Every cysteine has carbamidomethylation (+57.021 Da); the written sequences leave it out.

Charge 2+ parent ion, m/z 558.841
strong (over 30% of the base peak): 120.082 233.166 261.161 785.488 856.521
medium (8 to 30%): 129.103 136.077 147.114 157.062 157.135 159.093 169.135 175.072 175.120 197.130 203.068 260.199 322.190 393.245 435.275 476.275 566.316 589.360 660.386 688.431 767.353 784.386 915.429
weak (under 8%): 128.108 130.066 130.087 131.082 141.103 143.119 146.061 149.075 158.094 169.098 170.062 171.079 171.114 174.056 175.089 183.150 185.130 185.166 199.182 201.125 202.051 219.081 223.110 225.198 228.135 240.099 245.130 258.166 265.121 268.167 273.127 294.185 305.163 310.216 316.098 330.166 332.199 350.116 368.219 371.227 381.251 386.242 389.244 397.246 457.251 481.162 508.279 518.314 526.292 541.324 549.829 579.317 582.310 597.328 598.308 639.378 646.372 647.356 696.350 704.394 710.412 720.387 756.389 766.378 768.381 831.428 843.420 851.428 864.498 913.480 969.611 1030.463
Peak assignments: 120.082 Imm-F; 129.103 y1-H2O; 130.087 y1-NH3; 141.103 AP-CO internal; 147.114 y1; 157.135 IA-CO internal; 169.098 AP internal; 169.135 PV-CO internal; 185.130 IA internal; 197.130 PV internal; 201.125 LS internal; 233.166 a2; 260.199 y2; 261.161 b2; 268.167 APV internal; 310.216 PVL internal; 330.166 LSE internal; 332.199 b3; 381.251 IAPV internal; 389.244 y3; 393.245 y7++; 397.246 PVLS internal; 476.275 y4; 526.292 PVLSE internal; 589.360 y5; 639.378 PVLSEL internal; 688.431 y6; 785.488 y7; 856.521 y8; 969.611 y9
Shortlist:
* FIAPVLSELK [very high]
Cleavages seen: 9 of 9; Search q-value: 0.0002
Likely also present: SDM(ox)WM(ox)IFR, 2+, precursor 559.25. Ions: 175.120 y1; 203.068 b2; 322.190 y2; 435.275 y3; 582.310 y4; 915.429 y6; 1030.463 y7

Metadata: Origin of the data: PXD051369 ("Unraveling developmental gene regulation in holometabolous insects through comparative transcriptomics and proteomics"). Taxon: Bombyx mori. Experimental condition: material: whole animal; time: egg, freshly laid (white); stage: egg. Peptides were produced with trypsin as the protease. Acquired on Orbitrap Exploris 480 with HCD.